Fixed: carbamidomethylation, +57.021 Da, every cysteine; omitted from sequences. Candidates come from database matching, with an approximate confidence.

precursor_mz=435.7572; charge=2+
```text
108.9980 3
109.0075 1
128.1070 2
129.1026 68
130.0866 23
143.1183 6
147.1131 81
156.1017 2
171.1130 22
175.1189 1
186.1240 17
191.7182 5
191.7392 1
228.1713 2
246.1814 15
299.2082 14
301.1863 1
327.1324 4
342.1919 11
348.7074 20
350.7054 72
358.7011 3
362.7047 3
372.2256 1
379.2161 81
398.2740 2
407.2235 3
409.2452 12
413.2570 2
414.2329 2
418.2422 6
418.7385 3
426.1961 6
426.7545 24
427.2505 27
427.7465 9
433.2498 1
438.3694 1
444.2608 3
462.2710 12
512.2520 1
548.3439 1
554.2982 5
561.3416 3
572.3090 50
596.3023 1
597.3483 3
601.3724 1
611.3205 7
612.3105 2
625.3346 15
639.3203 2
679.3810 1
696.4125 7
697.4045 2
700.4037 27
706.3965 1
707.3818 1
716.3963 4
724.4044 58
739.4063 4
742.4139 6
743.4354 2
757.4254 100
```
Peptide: LGKYYVK
Confidence: very strong
PTMs: none
Chemical formula: C43H67N9O10
Calculated mass: 869.5011 Da
Precursor mass error: -1.4 ppm
Share of listed intensity explained: 84%
Neutral mass: 869.500 Da
Residues whose order the peaks leave open: none
Peaks accounted for: 147.1131 = y1, 246.1814 = y2, 409.2452 = y3, 572.3090 = y4, 700.4037 = y5, 350.7054 = y5^2+, 757.4254 = y6, 379.2161 = y6^2+, 171.1130 = b2, 299.2082 = b3, 462.2710 = b4, 625.3346 = b5, 724.4044 = b6, 362.7047 = b6^2+, 129.1026 = y1-H2O, 130.0866 = y1-NH3, 228.1713 = y2-H2O, 554.2982 = y4-H2O, 342.1919 = y5-NH3^2+, 444.2608 = b4-H2O, 706.3965 = b6-H2O, 707.3818 = b6-NH3, 143.1183 = a2, 696.4125 = a6, 426.7545 = precursor-H2O^2+, 186.1240 = internal GK, 327.1324 = internal YY, 512.2520 = internal GKYY

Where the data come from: Sample details: run type: standard. How were the ions fragmented? By HCD. The peptides are synthetic standards.